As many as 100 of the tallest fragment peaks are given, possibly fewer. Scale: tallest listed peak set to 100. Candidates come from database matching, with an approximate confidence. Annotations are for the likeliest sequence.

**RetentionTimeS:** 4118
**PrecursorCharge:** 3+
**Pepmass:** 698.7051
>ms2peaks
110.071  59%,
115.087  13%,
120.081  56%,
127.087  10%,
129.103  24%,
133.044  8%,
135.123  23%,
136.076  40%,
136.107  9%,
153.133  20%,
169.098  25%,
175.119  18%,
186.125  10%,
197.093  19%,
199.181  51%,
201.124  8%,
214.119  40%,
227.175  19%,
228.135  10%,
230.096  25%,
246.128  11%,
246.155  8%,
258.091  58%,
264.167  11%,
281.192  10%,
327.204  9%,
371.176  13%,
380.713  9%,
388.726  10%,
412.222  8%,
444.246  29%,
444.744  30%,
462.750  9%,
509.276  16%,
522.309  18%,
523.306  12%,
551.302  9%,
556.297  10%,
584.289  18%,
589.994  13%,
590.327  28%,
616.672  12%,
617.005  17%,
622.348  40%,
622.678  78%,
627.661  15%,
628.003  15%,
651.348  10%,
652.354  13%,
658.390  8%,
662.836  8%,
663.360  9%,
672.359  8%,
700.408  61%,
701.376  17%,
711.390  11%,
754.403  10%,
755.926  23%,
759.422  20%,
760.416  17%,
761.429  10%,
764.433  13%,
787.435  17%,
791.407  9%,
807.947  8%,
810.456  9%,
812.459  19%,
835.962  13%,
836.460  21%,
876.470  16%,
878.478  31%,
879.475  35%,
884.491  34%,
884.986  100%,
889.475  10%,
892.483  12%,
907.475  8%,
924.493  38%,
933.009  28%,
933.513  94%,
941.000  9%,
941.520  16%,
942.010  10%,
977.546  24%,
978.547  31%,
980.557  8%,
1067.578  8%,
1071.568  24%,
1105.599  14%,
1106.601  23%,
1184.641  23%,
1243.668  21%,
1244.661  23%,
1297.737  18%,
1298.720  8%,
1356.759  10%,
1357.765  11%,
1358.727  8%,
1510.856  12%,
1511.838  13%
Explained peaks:
m/z 153.133: y1 +K[Label:13C(6)]
m/z 281.192: y2 +Q
m/z 658.390: y5 +TLY
m/z 787.435: y6 +E
m/z 924.493: y7 +H
m/z 462.750: y7^2
m/z 1071.568: y8 +F
m/z 1184.641: y9 +L
m/z 1297.737: y10 +I
m/z 1510.856: y13 +GGV
m/z 755.926: y13^2
m/z 812.459: y14^2 +I
m/z 892.483: y15^2 +C[Carbamidomethyl]
m/z 941.000: y16^2 +P
m/z 214.119: b2 +VN
m/z 584.289: b5 +PC[Carbamidomethyl]I
m/z 907.475: b16^2
m/z 135.123: y1-H2O
m/z 136.107: y1-NH3
m/z 264.167: y2-NH3
m/z 197.093: b2-NH3
m/z 186.125: a2
m/z 556.297: a5
m/z 228.135: internal-IGG
m/z 327.204: internal-IGGV
m/z 371.176: internal-PC[Carbamidomethyl]I
m/z 110.071: immonium H
m/z 120.081: immonium F
m/z 133.044: immonium C(cam)
m/z 136.076: immonium Y
Proposed peptides: {"VNPC[Carbamidomethyl]IGGVILFHETLYQK[Label:13C(6)]": 0.90}
Molecular formula: C90[13C]6H150N24O26S; Theoretical neutral mass: 2093.1075 Da; Mass error: -6.7 ppm; Explained intensity: 28%; Order taken from the database: V1-N2, G6-V8, T14-Y16

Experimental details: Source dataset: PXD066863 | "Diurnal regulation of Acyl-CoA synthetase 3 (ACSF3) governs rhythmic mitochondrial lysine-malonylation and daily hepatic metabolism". This sample is of Mus musculus origin. Liver extracts in 8 M urea with inhibitors, mixed with heavy SILAC reference, reduced, alkylated, LysC/trypsin digested, HLB desalted; anti-malonyl-lysine immunoaffinity enrichment; nanoLC C18 90-min gradient on Orbitrap Exploris 480. Sample details: material: liver; genotype: Acsf3 knockdown (sh-Acsf3); time: 21 hour; extract: anti-malonyl-lysine antibody enrichment; spike-in: heavy SILAC liver reference mix. Digestion enzyme: trypsin. Fragment spectra were generated by HCD and measured on Orbitrap Exploris 480.